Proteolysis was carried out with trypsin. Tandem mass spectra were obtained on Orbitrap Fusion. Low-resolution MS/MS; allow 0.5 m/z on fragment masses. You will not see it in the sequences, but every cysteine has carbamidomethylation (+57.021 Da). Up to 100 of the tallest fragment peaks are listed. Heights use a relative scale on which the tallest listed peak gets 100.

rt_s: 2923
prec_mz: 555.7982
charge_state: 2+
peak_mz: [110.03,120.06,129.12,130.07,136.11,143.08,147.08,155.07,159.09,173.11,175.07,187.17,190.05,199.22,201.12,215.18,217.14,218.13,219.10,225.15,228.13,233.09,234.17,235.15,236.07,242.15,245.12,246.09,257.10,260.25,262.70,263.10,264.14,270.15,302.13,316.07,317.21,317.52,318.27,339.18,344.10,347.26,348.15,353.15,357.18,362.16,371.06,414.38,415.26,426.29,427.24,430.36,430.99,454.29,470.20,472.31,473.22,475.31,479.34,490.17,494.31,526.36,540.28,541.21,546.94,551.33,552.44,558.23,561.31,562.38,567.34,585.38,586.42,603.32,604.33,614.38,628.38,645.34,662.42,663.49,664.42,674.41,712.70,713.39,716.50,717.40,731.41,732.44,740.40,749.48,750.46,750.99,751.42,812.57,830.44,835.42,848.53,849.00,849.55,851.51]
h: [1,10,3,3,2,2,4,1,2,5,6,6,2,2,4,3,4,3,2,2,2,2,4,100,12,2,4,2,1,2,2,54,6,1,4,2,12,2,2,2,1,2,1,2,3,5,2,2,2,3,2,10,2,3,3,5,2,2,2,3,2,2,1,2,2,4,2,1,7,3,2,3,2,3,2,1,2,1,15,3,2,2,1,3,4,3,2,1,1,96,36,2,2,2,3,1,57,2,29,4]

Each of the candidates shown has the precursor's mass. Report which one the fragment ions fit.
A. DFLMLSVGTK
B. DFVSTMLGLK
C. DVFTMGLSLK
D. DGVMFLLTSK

DFVSTMLGLK, choice B. The b and y ion matches total 5 for A, 11 for B, 7 for C and 6 for D.

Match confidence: very high, 99%
Fragment ions:
| m/z | ion |
|---|---|
| 235.15 | a2 |
| 749.48 | y7 |
| 848.53 | y8 |
| 263.10 | b2 |
| 750.46 | y7 iso1 |
| 662.42 | y6 |
| 317.21 | y3 |
| 120.06 | immonium F |
| 430.36 | y4 |
| 561.31 | y5 |
| 362.16 | b3 |
| 851.51 | b8 |
| 147.08 | y1 |
| 245.12 | b2-18 |
| 129.12 | y1-18 |
| 663.49 | y6 iso1 |
| 562.38 | y5 iso1 |
| 731.41 | y7-18 |
| 260.25 | y2 |